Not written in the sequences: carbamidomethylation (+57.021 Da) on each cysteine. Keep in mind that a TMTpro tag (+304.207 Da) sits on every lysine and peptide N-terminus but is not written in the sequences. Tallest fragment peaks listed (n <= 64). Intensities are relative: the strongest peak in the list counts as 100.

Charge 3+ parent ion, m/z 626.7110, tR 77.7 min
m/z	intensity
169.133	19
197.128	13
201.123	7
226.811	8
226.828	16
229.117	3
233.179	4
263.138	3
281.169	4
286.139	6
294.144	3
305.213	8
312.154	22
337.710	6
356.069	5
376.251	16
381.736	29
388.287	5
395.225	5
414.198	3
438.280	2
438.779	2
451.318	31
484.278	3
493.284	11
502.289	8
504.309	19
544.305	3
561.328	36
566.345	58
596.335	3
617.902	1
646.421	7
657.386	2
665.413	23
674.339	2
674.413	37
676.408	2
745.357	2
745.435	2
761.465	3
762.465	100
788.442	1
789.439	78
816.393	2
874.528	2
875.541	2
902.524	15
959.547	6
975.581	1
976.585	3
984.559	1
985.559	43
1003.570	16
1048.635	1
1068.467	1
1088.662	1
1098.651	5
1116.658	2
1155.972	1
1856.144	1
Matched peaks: 169.133 = internal PV-CO, 197.128 = internal PV, 201.123 = internal LD-CO, 229.117 = internal LD, 286.139 = internal GLD, 305.213 = intact tag, 312.154 = internal PVD, 376.251 = b1, 381.736 = y4^2+, 414.198 = internal QGLD, 438.280 = y5^2+, 438.779 = y5^2+ isotope, 451.318 = y1, 504.309 = b2, 544.305 = b3-NH3, 561.328 = b3, 566.345 = y2, 646.421 = a4, 657.386 = b4-NH3, 665.413 = y3, 674.413 = b4, 745.435 = y4-NH3, 762.465 = y4, 789.439 = b5, 874.528 = a6, 875.541 = y5, 902.524 = b6, 975.581 = a7, 985.559 = b7-H2O, 1003.570 = b7, 1088.662 = a8, 1098.651 = b8-H2O, 1116.658 = b8
Call: AQGLDLTIPVDK [confident]
Chemical formula: C72[13C]14H146N16[15N]4O25 | Theoretical neutral mass: 1877.1119 Da | Precursor mass error: -0.4 ppm | Share of listed intensity explained: 85% | Bonds covered: 11 of 11 | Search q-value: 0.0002 | Precursor neutral mass: 1877.111 Da | Order not shown by the fragments: none

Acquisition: Cleaved with trypsin. Run on Orbitrap Fusion Lumos.